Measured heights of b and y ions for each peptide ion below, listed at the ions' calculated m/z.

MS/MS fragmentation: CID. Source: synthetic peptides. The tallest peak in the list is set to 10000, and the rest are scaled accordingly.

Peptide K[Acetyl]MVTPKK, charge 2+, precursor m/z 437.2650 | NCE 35
147.113[1500] [y1]
237.158[100] [y4²⁺]
275.208[900] [y2]
286.692[300] [y5²⁺]
300.165[300] [b5²⁺]
302.153[4700] [b2]
352.212[300] [y6²⁺]
364.212[600] [b6²⁺]
372.261[5298] [y3]
401.222[4600] [b3]
473.308[4600] [y4]
502.269[4199] [b4]
572.377[10000] [y5]
599.322[500] [b5]
703.417[1600] [y6]
727.417[1899] [b6]

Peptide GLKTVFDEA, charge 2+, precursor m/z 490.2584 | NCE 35
171.113[500] [b2]
200.631[1300] [b4²⁺]
219.098[600] [y2]
299.208[1000] [b3]
334.124[1400] [y3]
381.213[500] [b7²⁺]
400.255[400] [b4]
405.206[200] [y7²⁺]
445.735[4299] [b8²⁺]
461.748[600] [y8²⁺]
481.193[10000] [y4]
499.324[2800] [b5]
580.261[500] [y5]
646.392[3501] [b6]
681.309[2800] [y6]
761.419[2200] [b7]
809.404[2000] [y7]
890.462[1801] [b8]

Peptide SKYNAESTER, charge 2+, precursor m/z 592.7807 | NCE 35
216.134[1500] [b2]
304.162[100] [y2]
379.198[1300] [b3]
405.209[400] [y3]
485.217[100] [y8²⁺]
492.241[1899] [y4]
493.241[700] [b4]
549.265[1000] [y9²⁺]
564.278[600] [b5]
621.284[2300] [y5]
692.321[2600] [y6]
693.320[1200] [b6]
780.352[200] [b7]
806.364[5200] [y7]
969.427[10000] [y8]
1010.443[400] [b9]

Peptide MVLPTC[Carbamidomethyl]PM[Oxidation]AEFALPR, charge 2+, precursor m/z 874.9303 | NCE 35
272.172[200] [y2]
344.200[100] [b3]
385.256[200] [y3]
456.293[100] [y4]
603.361[300] [y5]
604.284[300] [y10²⁺]
702.331[400] [b6]
703.334[10000] [y12²⁺]
732.404[100] [y6]
759.876[3401] [y13²⁺]
803.441[100] [y7]
1047.529[1500] [y9]
1146.499[200] [b10]
1207.560[300] [y10]
1308.608[100] [y11]
1364.605[200] [b12]
1405.660[1600] [y12]
1477.689[700] [b13]

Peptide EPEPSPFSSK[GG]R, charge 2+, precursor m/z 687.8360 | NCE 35
227.103[100] [b2]
356.145[200] [b3]
417.257[700] [y2]
418.225[1700] [y6²⁺]
453.198[100] [b4]
461.741[200] [y7²⁺]
504.289[3000] [y3]
510.267[10000] [y8²⁺]
540.230[200] [b5]
574.788[1100] [y9²⁺]
591.321[3701] [y4]
623.315[1300] [y10²⁺]
738.389[1000] [y5]
835.442[7998] [y6]
922.474[500] [y7]
1019.527[2000] [y8]
1148.569[200] [y9]

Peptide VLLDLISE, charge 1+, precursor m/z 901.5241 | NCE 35
326.244[500] [b3]
441.271[2800] [b4]
461.261[200] [y4]
554.355[7300] [b5]
576.288[200] [y5]
667.439[10000] [b6]
689.372[500] [y6]
754.471[2000] [b7]